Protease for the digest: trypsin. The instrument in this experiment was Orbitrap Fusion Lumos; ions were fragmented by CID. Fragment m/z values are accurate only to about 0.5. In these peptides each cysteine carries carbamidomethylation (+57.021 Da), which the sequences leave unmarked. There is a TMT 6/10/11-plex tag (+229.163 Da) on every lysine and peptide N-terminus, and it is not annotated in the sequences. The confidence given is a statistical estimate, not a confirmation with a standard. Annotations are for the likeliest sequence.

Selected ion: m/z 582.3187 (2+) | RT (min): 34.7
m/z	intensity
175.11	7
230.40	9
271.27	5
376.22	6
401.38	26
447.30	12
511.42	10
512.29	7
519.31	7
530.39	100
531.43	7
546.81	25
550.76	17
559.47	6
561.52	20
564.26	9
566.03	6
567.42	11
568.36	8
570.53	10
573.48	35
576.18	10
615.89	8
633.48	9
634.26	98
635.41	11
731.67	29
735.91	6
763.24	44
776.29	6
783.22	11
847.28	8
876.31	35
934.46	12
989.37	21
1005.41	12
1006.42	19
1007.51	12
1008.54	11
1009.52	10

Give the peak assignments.
175.11 y(1), 401.38 y(3), 530.39 y(4), 776.29 y(6), 847.28 y(7), 519.31 b(3), 634.26 b(4), 763.24 b(5), 876.31 b(6), 989.37 b(7), 271.27 y(2)-NH3, 573.48 parent-H2O++, 531.43 y(4) M+1, 635.41 b(4) M+1

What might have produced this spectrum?
SAMDELLR - firm